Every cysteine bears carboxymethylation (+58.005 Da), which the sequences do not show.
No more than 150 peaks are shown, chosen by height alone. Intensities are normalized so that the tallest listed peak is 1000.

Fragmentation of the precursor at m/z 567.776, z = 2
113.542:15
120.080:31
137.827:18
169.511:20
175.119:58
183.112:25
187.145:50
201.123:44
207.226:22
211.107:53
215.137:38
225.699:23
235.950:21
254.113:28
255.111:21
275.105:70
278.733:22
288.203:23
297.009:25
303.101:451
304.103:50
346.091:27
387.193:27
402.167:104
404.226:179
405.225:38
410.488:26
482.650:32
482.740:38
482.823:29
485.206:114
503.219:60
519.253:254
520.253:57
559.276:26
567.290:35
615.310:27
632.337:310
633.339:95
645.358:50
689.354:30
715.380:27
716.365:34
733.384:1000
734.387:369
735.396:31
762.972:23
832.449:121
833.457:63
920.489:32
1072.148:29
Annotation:
- 175.119: y1
- 183.112: internal-VT-H2O
- 187.145: internal-TL-CO
- 201.123: internal-VT
- 215.137: internal-TL
- 275.105: a2
- 303.101: b2
- 304.103: b2 isotope
- 402.167: b3
- 404.226: y3
- 405.225: y3 isotope
- 485.206: b4-H2O
- 503.219: b4
- 519.253: y4
- 520.253: y4 isotope
- 615.310: y5-NH3
- 632.337: y5
- 633.339: y5 isotope
- 715.380: y6-H2O
- 716.365: y6-NH3
- 733.384: y6
- 734.387: y6 isotope
- 735.396: y6 2nd isotope
- 832.449: y7
- 833.457: y7 isotope
Best match: (+27.99)-CLVTLDTQR - very likely, 90%
Elemental formula: C46H79N13O18S
Intensity explained: 83%
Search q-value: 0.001
Residues the ladder does not order: C1-L2, T7-Q8

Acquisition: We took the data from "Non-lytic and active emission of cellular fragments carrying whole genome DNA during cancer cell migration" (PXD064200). Origin (species): Mus musculus. The study characterises large non-lytic cellular fragments, termed motile vesicles (MoVes), released by migrating cancer cells, and asks whether they carry genomic DNA and distinct proteins. Vesicle proteins isolated from the conditioned medium of mouse 4T1 breast cancer cells were profiled by LC-MS/MS. Only one run is deposited here, so no comparisons are supported. Digestion protease: trypsin. The spectra were recorded on Orbitrap Fusion.